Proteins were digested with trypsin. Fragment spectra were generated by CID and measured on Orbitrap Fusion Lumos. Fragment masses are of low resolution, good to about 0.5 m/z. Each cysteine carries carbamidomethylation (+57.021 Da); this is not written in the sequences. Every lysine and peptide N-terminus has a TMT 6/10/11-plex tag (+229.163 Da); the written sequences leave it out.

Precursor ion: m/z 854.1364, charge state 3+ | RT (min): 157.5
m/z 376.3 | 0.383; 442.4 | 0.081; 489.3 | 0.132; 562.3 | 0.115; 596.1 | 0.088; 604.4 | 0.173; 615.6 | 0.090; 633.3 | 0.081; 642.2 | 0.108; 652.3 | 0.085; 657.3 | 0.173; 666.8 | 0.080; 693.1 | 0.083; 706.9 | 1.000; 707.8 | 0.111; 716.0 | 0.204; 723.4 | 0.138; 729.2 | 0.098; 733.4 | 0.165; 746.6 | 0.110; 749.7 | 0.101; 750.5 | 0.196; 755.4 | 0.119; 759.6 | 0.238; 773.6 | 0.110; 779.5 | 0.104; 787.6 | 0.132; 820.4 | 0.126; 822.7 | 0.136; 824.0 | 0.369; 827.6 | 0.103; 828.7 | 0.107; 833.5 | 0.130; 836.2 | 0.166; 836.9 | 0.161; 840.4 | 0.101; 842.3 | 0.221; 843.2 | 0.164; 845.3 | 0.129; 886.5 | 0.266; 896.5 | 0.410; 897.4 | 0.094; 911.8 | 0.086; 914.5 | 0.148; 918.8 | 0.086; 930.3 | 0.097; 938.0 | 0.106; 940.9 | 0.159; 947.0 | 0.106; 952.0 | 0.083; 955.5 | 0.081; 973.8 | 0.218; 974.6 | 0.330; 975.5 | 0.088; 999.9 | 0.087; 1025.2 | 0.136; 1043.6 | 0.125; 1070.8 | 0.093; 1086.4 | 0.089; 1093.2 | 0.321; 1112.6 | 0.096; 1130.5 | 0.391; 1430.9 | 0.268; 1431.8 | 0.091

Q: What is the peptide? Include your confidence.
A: VLPLAYSQETVSFYEDLK
Confidence: near certain

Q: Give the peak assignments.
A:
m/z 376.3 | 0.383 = y1; 442.4 | 0.081 = b2; 489.3 | 0.132 = y2; 562.3 | 0.115 = unassigned; 596.1 | 0.088 = unassigned; 604.4 | 0.173 = y3; 615.6 | 0.090 = unassigned; 633.3 | 0.081 = unassigned; 642.2 | 0.108 = unassigned; 652.3 | 0.085 = b4; 657.3 | 0.173 = unassigned; 666.8 | 0.080 = b10 2+; 693.1 | 0.083 = unassigned; 706.9 | 1.000 = b11-H2O 2+; 707.8 | 0.111 = unassigned; 716.0 | 0.204 = b11 2+; 723.4 | 0.138 = b5; 729.2 | 0.098 = unassigned; 733.4 | 0.165 = y4; 746.6 | 0.110 = unassigned; 749.7 | 0.101 = unassigned; 750.5 | 0.196 = b12-H2O 2+; 755.4 | 0.119 = unassigned; 759.6 | 0.238 = b12 2+; 773.6 | 0.110 = unassigned; 779.5 | 0.104 = unassigned; 787.6 | 0.132 = unassigned; 820.4 | 0.126 = unassigned; 822.7 | 0.136 = unassigned; 824.0 | 0.369 = b13-H2O 2+; 827.6 | 0.103 = unassigned; 828.7 | 0.107 = unassigned; 833.5 | 0.130 = unassigned; 836.2 | 0.166 = unassigned; 836.9 | 0.161 = unassigned; 840.4 | 0.101 = unassigned; 842.3 | 0.221 = unassigned; 843.2 | 0.164 = unassigned; 845.3 | 0.129 = unassigned; 886.5 | 0.266 = b6; 896.5 | 0.410 = y5; 897.4 | 0.094 = y5 M+1; 911.8 | 0.086 = unassigned; 914.5 | 0.148 = b14 2+; 918.8 | 0.086 = unassigned; 930.3 | 0.097 = unassigned; 938.0 | 0.106 = unassigned; 940.9 | 0.159 = unassigned; 947.0 | 0.106 = unassigned; 952.0 | 0.083 = unassigned; 955.5 | 0.081 = unassigned; 973.8 | 0.218 = unassigned; 974.6 | 0.330 = unassigned; 975.5 | 0.088 = unassigned; 999.9 | 0.087 = unassigned; 1025.2 | 0.136 = unassigned; 1043.6 | 0.125 = y6; 1070.8 | 0.093 = unassigned; 1086.4 | 0.089 = unassigned; 1093.2 | 0.321 = b17 2+; 1112.6 | 0.096 = y7-H2O; 1130.5 | 0.391 = y7; 1430.9 | 0.268 = b11; 1431.8 | 0.091 = b11 M+1